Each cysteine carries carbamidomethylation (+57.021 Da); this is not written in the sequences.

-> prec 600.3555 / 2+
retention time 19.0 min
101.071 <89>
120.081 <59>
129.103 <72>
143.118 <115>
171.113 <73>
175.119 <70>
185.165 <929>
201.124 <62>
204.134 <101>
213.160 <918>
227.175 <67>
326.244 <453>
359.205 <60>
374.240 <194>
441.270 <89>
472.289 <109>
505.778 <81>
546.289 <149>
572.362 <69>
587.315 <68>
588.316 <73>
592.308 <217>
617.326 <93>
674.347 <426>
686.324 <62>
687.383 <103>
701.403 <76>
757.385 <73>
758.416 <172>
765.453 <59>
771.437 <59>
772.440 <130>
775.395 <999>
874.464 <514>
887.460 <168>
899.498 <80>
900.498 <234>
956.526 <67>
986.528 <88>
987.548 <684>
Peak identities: 204.134 is y2+ +GK, 374.240 is y4+ +GI, 546.289 is y6+ +GD, 617.326 is y7+ +A, 674.347 is y8+ +G, 775.395 is y9+ +T, 874.464 is y10+ +V, 987.548 is y11+ +L, 213.160 is b2+ +VI, 326.244 is b3+ +L, 129.103 is y1-H2O+, 757.385 is y9-H2O+, 185.165 is a2+, 201.124 is int(VT), 227.175 is int(IL)
First choice: VILVTGAGDGIGK
ID confidence: almost certain, 99%
Elemental formula: C53H94N14O17; Calculated monoisotopic mass: 1198.6921 Da; Precursor error: +3.6 ppm; Share of listed intensity explained: 70%; Bond coverage: 8 of 12; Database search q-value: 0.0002; Species: Vibrio cholerae; Measured neutral mass: 1198.696 Da; Order taken from the database: V1-I2, G8-D9, G10-I11, G12-K13
Further peaks fit a co-eluting peptide: GLQGAAIDLPSR, charge 2, m/z 599.33; its peaks: 171.113 is b2+, 175.119 is y1+, 359.205 is y3+, 472.289 is y4+, 587.315 is y5+, 771.437 is y7+, 899.498 is y9+

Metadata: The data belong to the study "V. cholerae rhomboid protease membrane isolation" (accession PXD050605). The biological source of the sample is Vibrio cholerae O1 biovar El Tor str. N16961. Sample details: strain: N16961; material: membrane fraction; fraction: gel band 10. The digest was prepared with trypsin. Measured on Orbitrap Fusion Lumos.